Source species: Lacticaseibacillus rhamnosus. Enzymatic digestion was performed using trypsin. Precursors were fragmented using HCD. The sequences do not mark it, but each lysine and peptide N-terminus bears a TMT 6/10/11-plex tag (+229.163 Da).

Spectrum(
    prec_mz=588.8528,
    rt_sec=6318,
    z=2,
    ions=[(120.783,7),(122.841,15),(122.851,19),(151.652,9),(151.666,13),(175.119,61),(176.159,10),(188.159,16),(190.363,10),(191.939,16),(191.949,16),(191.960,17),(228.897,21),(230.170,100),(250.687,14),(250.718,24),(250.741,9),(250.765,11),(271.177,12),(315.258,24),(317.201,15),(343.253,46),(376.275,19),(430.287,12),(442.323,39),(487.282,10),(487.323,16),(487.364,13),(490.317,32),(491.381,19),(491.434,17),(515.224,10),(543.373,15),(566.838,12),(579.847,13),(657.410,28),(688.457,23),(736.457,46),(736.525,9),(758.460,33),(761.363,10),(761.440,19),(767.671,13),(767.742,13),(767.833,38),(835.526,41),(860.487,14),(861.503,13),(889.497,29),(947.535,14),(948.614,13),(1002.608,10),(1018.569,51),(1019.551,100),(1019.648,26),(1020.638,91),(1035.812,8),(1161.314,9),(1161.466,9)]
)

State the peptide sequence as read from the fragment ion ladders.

The neutral mass of the precursor (m/z 588.8528, 2+) is 1175.691 Da.

From a start of one proton (1.007), the b ions read from the N-terminal end:
b1 317.201: +316.194 = S with the terminal +229.16
b2 430.287: +113.086 = L/I
b3 543.373: +113.086 = L/I
b4 657.410: +114.037 = N
b5 758.460: +101.050 = T
b6 889.497: +131.037 = M
Delta (MH+ - H2O - last b): 269.19 = possibly L/I + R (order not shown)

That gives SLLNTM[gap 269.19]; these steps do not settle the rest. I and L are not distinguished.

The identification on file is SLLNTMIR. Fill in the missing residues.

269.19: IR, 269.185 by calculation
The whole peptide comes to 1175.690 Da, against 1175.691 measured.

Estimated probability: 99%
What each peak is: y(1) at 175.119, whole tag at 230.170, y(2)-NH3 at 271.177, b(1) at 317.201, b(2) at 430.287, b(3) at 543.373, prec-H2O++ at 579.847, b(4) at 657.410, b(5) at 758.460, y(7) at 860.487, a(6) at 861.503, b(6) at 889.497